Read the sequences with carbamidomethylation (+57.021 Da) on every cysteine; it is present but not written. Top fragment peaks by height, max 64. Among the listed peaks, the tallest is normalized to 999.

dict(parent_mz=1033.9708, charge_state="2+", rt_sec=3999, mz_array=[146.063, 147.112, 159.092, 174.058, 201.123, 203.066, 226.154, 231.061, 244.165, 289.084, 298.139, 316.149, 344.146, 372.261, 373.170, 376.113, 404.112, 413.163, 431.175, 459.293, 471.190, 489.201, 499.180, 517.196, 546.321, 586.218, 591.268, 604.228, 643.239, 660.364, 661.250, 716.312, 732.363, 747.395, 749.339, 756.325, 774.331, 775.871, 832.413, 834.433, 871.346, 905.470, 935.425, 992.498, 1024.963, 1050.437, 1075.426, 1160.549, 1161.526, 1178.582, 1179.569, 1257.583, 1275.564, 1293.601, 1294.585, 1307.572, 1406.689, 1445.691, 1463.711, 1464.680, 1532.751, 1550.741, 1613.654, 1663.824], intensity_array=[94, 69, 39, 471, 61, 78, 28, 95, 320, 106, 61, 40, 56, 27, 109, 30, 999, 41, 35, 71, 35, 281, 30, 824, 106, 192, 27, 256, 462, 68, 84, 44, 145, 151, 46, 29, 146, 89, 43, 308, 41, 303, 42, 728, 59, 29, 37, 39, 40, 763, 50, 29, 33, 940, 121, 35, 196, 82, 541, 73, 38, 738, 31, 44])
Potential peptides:
1) [Acetyl]-MDDLSGLDWSASSNSSKPK 99%
Formula: C86H135N23O34S | Calculated mass: 2065.9262 Da | Mass error: +0.4 ppm | Intensity explained: 94% | Precursor neutral mass: 2065.927 Da | Order not fixed by the main ion series: none
Peaks accounted for: b3 at 404.112, y12 at 1293.601, b4 at 517.196, y11 at 1178.582, y15 at 1550.741, y10 at 992.498, y14 at 1463.711, b1 at 174.058, b6-H2O at 643.239, y2 at 244.165, y8 at 834.433, y9 at 905.470, a4 at 489.201, b5 at 604.228, y13 at 1406.689, b5-H2O at 586.218, y7 at 747.395, b7 at 774.331, y14++ at 732.363, internal DLSG at 373.170, b2 at 289.084, y5 at 546.321, internal DD at 231.061, a1 at 146.063, y15++ at 775.871, b6 at 661.250, y14-H2O at 1445.691, internal DD-CO at 203.066, y4 at 459.293, y1 at 147.112, y6 at 660.364, internal LS at 201.123, internal DLS-H2O at 298.139, precursor-H2O++ at 1024.963, internal DDL at 344.146, y16 at 1663.824, y16++ at 832.413, b8-H2O at 871.346, internal DLS at 316.149, immonium W at 159.092, y11-H2O at 1160.549, y15-H2O at 1532.751, b9 at 1075.426, internal DDLS at 431.175, a3 at 376.113, b4-H2O at 499.180, b7-H2O at 756.325, y2-H2O at 226.154, y3 at 372.261

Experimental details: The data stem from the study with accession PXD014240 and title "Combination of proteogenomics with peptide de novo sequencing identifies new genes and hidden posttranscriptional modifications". The specimen is from Sordaria macrospora. Recorded for this sample: strain: R19027 (wild type); genotype: wild type; genome: PRJNA391581; material: mycelium; time: 7 days; medium: BMM liquid medium; method: trypsin digestion, pH 8. Digestion of the proteins employed trypsin.